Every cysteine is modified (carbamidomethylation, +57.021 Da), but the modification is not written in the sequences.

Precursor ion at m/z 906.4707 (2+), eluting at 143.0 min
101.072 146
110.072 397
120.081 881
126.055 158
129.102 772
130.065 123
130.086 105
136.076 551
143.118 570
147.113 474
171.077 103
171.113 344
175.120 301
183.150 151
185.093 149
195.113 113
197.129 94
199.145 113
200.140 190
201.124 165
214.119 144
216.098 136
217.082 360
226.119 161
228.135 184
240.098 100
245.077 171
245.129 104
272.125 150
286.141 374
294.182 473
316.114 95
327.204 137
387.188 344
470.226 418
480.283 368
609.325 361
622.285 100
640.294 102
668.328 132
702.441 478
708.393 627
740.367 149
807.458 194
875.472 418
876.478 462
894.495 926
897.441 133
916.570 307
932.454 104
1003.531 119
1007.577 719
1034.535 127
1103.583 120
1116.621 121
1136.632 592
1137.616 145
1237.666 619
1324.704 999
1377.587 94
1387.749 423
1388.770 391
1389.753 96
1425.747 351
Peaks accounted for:
mz,ion
120.081,imm(F)
129.102,y1-H2O
130.086,y1-NH3
143.118,a2
147.113,y1
171.113,b2
199.145,int. VV
201.124,int. LS
217.082,int. DT
286.141,b3
294.182,y2
387.188,b4
470.226,b5-H2O
480.283,y4
609.325,y5
708.393,y6
807.458,y7
876.478,y8-H2O
894.495,y8
1007.577,y9
1136.632,y10
1237.666,y11
1324.704,y12
1425.747,y13
Candidate: GLDTTSTELSVVESVFK (firm, 99%)
Mods: none
Mass error: +3.8 ppm
Taxon: Homo sapiens
Observed mass: 1810.927 Da
Order not shown by the fragments: G1-L2, S14-V15

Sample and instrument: Sample origin: Homo sapiens. Recorded for this sample: material: stimulated saliva; extract: LysC and trypsin digest; method: nano-LC C18 reversed phase, Q Exactive HF, top12 DDA HCD. Method used for fragmentation: HCD.